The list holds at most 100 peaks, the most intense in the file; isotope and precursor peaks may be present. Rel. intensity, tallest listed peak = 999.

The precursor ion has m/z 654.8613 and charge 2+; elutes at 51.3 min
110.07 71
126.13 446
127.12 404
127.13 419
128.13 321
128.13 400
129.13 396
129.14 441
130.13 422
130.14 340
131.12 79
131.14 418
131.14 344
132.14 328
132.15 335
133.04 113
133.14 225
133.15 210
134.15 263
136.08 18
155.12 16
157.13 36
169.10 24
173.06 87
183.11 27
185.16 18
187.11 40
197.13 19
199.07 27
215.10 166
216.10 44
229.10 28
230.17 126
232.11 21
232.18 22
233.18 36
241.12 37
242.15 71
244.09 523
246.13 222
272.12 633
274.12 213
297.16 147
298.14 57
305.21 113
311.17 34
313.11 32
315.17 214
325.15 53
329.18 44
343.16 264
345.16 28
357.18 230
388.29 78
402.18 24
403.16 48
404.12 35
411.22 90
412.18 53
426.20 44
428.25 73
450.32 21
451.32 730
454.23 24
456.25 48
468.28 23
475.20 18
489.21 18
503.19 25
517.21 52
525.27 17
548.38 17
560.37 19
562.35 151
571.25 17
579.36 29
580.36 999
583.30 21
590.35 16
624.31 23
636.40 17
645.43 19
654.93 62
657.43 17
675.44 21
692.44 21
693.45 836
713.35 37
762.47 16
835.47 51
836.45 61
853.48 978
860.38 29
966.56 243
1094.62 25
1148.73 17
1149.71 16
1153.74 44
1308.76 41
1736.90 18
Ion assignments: 451.32 [y1] | 580.36 [y2] | 693.45 [y3] | 853.48 [y4] | 966.56 [y5] | 1094.62 [y7] | 215.10 [b2] | 272.12 [b3] | 343.16 [b4] | 456.25 [b5] | 562.35 [y2-H2O] | 675.44 [y3-H2O] | 835.47 [y4-H2O] | 836.45 [y4-NH3] | 325.15 [b4-H2O] | 187.11 [a2] | 315.17 [a4] | 428.25 [a5] | 173.06 [int(DG)] | 242.15 [int(GAL)] | 244.09 [int(DGA)] | 246.13 [int(LC(+57.02)-CO)] | 274.12 [int(LC(+57.02))] | 345.16 [int(ALC(+57.02))] | 357.18 [int(DGAL)] | 402.18 [int(GALC(+57.02))] | 403.16 [int(C(+57.02)LE)] | 133.04 [imm(C(cam))] | 305.21 [intact tag] | 126.13 [reporter ion] | 127.12 [reporter ion] | 127.13 [reporter ion] | 128.13 [reporter ion] | 128.13 [reporter ion] | 129.13 [reporter ion] | 129.14 [reporter ion] | 130.13 [reporter ion] | 130.14 [reporter ion] | 131.14 [reporter ion] | 131.14 [reporter ion] | 132.14 [reporter ion] | 132.15 [reporter ion] | 133.14 [reporter ion] | 133.15 [reporter ion] | 134.15 [reporter ion]
Likeliest peptide: VDGALC(+57.02)LEK(+304.21)
Confidence: 99%
Also possible: nothing close
Chemical formula: C50[13C]7H98N12[15N]2O18S | Theoretical neutral mass: 1307.7080 Da | Error: +0.1 ppm | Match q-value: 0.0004 | Protein match: Hemopexin (Hpx, P20059) | Residues: 401-409 | Taxon: Rattus norvegicus | Neutral mass: 1307.708 Da

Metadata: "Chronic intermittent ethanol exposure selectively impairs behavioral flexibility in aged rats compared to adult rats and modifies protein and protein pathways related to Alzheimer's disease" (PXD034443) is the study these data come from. Sample source (organism): Rattus norvegicus. The sample: material: hippocampus; time: young adult (8 weeks old at start); tmt mix: ethanol gavage and water gavage rats; fraction: 16. Protein cleavage by trypsin. Source instrument: Q Exactive HF.